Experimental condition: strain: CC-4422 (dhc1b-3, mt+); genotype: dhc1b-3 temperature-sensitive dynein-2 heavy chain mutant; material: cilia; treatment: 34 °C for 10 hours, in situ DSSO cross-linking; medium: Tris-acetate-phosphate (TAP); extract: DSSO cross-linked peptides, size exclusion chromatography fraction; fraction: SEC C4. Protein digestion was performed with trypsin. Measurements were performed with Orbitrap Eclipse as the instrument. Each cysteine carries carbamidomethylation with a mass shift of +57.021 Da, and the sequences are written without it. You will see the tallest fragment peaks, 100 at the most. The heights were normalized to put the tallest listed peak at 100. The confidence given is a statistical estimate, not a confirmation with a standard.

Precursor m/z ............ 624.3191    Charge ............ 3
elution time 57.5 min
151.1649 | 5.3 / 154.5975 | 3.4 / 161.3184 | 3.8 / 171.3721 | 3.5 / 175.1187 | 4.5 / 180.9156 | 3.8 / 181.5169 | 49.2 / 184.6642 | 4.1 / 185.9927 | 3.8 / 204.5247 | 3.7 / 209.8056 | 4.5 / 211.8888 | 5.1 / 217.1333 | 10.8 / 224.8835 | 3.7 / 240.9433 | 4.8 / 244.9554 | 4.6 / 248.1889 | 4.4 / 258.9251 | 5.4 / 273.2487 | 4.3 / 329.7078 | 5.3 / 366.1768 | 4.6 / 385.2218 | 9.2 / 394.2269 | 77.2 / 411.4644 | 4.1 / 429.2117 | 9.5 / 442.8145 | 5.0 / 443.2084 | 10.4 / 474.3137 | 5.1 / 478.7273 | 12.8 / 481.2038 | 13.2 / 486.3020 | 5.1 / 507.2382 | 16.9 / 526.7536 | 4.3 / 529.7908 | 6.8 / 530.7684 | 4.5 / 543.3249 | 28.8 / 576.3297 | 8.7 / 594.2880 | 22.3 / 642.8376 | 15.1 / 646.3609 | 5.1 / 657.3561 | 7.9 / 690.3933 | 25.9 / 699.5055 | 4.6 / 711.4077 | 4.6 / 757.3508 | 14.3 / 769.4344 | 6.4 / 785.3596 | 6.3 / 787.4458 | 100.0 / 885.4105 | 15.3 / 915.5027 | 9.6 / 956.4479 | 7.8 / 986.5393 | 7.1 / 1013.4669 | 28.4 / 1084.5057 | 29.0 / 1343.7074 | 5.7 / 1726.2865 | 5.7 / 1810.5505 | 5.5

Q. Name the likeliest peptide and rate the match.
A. DIHDIYQAGAPFGTPLR (confidence 0.99)

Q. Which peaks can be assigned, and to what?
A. y(1) at 175.1187; b(3) at 366.1768; y(7)-H2O 2+ at 385.2218; y(7) 2+ at 394.2269; b(7) 2+ at 443.2084; b(8) 2+ at 478.7273; b(4) at 481.2038; y(4) at 486.3020; b(9) 2+ at 507.2382; y(5) at 543.3249; b(5) at 594.2880; y(6) at 690.3933; b(6) at 757.3508; y(7)-H2O at 769.4344; y(7) at 787.4458; b(7) at 885.4105; y(9) at 915.5027; b(8) at 956.4479; y(10) at 986.5393; b(9) at 1013.4669; b(10) at 1084.5057

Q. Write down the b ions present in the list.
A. b3, b4, b5, b6, b7, b8, b9 and b10.

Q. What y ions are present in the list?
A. y1, y4, y5, y6, y7, y9 and y10.

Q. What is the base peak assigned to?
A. m/z 787.4458: y(7), the last 7 residues (PFGTPLR), charge 1+.